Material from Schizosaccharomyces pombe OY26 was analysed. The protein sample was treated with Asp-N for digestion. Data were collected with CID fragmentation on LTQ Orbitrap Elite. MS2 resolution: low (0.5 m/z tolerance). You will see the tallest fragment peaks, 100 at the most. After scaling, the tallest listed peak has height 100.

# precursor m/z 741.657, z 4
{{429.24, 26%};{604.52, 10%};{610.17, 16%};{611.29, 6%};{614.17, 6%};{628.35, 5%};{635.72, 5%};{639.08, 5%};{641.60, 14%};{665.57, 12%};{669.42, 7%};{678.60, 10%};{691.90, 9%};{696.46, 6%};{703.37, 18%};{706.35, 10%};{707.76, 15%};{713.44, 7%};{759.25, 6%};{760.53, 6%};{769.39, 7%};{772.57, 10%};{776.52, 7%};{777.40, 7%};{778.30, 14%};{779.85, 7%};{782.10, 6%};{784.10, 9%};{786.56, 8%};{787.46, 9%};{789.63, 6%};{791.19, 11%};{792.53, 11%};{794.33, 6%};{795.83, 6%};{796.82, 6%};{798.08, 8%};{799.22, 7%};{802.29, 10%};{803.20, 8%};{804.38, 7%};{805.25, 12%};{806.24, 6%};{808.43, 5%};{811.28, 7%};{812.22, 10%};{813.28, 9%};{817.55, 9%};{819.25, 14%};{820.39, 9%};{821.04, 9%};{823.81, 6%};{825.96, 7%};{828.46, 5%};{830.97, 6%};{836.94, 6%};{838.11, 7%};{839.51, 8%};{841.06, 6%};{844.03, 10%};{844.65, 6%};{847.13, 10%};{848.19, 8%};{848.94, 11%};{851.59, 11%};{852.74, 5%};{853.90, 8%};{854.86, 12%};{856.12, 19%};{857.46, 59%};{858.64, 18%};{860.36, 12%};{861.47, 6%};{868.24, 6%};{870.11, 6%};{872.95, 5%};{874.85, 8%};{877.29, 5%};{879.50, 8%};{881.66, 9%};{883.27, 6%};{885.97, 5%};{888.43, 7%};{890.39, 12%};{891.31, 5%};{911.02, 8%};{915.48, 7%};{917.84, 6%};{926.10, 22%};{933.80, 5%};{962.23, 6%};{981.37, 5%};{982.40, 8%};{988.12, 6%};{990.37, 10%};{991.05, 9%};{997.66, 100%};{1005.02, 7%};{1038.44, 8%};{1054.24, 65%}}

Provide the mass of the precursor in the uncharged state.
2962.599 Da, found by subtracting 1.00728 from the m/z and multiplying the difference by 4.

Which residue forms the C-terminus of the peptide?
K, that is, lysine.

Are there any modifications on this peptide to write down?
None to report.

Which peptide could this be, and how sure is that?
#1 DALSHVSTGGGASLELLEGKALPGVVALSSK (confident)

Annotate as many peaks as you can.
604.52 [y6]; 703.37 [y7]; 760.53 [y8]; 857.46 [y9]; 678.60 [y14(2+)]; 856.12 [y17(2+)]; 982.40 [b11]; 691.90 [b15(2+)]; 805.25 [b17(2+)]; 997.66 [b21(2+)]; 1054.24 [b22(2+)]; 858.64 [y9 iso1]

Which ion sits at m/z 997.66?
Peak at m/z 997.66, assigned b21(2+): the first 21 residues (DALSHVSTGGGASLELLEGKA), charge 2+.

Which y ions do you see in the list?
y6, y7, y8, y9, y14 and y17.

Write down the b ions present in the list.
b11, b15, b17, b21 and b22.

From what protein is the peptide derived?
Phosphoglycerate kinase (pgk1, O60101), residues 384 to 414.